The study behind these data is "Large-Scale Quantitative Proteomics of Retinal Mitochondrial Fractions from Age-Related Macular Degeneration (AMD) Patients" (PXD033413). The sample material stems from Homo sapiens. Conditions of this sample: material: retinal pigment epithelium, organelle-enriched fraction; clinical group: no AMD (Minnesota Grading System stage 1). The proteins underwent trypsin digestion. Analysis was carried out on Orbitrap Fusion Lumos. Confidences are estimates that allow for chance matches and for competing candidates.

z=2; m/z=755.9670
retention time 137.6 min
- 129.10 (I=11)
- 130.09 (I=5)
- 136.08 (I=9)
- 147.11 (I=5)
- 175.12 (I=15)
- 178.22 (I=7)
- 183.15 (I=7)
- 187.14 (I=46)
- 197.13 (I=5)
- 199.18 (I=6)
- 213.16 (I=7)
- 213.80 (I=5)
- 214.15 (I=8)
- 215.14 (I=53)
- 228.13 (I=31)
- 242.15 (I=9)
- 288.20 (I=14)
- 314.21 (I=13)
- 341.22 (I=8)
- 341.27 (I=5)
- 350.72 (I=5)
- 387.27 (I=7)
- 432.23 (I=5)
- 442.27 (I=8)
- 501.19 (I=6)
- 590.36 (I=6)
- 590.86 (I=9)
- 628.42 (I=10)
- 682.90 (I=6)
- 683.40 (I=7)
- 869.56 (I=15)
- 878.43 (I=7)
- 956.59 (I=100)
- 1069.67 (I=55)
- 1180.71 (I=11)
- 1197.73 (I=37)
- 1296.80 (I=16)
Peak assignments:
- 175.12: y_1
- 187.14: a_2
- 197.13: b_2-H2O
- 213.16: int(LV)
- 214.15: int(QL-CO)
- 215.14: b_2
- 228.13: int(VQ)
- 242.15: int(QL)
- 288.20: y_2
- 314.21: b_3
- 341.22: int(LVQ)
- 387.27: y_3
- 442.27: b_4
- 590.36: y_10-H2O²⁺
- 590.86: y_10-NH3²⁺
- 628.42: y_5
- 869.56: y_7
- 956.59: y_8
- 1069.67: y_9
- 1180.71: y_10-NH3
- 1197.73: y_10
- 1296.80: y_11
Proposed peptide: TLVQLSLQQLVLR - 99%
Modifications: none; Formula: C68H123N19O19; Share of listed intensity explained: 83%; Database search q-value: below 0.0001; Protein match: Endoplasmic reticulum metallopeptidase 1 (ERMP1, Q7Z2K6); Species: Homo sapiens; Precursor neutral mass: 1509.919 Da; Order not fixed by the main ion series: T1-L2, L7-Q8, Q9-L10